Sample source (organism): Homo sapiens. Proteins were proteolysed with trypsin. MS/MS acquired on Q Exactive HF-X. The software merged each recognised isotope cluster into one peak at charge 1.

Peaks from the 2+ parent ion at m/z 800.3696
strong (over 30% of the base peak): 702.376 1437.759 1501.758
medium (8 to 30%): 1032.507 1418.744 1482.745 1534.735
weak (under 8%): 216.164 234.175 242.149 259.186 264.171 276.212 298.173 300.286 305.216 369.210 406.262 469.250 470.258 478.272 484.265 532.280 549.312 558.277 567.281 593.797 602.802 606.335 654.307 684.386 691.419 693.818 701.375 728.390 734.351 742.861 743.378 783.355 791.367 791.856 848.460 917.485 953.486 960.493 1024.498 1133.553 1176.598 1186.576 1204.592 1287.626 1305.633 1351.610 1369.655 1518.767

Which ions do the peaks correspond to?
ion	m/z
y2 +M[Oxidation]K[Label:2H(4)]	298.173
y3 +A	369.210
y4 +T	470.258
b2 +LR[Label:13C(6)]	276.212
b4 +SD	478.272
b5 +A	549.312
b6 +G	606.335
b8 +LE	848.460
y2-CH4SO	234.175
y4-CH4SO	406.262
y5-H2O	567.281
y6-H3PO4	654.307
y7-H3PO4	783.355
y10-H3PO4	1024.498
b2-NH3	259.186
b5-NH3	532.280
b9-H3PO4	917.485
b10-H3PO4	1032.507
b11-H3PO4	1133.553
b12-H3PO4	1204.592
b12-H3PO4²⁺	602.802
b13-H3PO4	1351.610
p-H2O²⁺	791.367
p-NH3²⁺	791.856
internal-AGL	242.149

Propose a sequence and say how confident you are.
{"LR[Label:13C(6)]SDAGLES[Phospho]DTAM[Oxidation]K[Label:2H(4)]": 0.99}

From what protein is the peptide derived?
Nucleolar RNA helicase 2 (DDX21, Q9NR30), residues 5 to 18.

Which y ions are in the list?
y2, y3 and y4.

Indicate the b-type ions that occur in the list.
b2, b4, b5, b6 and b8.